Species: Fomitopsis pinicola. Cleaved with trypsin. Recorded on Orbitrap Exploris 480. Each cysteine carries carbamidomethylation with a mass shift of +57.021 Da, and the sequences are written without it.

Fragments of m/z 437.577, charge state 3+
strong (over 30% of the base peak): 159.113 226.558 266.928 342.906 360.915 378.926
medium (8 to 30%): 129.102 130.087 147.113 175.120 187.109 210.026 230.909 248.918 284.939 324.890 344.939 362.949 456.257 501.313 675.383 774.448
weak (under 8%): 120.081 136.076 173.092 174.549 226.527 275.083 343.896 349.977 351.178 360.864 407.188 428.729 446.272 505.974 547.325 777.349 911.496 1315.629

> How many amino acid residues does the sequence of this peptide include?
Its length is 12 residues.

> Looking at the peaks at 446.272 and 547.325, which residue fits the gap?
For a gap of 101.053, the match is threonine (T), with residue mass 101.048.

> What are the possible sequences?
  SVVNHVQTSLAR, probability 0.99

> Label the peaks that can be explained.
a2 159.11, y1 175.12, b2 187.11, internal VNH 351.18, y4 446.27, y8(2+) 456.26, y5 547.33, y6 675.38, y7 774.45, y8 911.50

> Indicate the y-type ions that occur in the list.
y1, y4, y5, y6, y7 and y8.

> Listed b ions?
b2.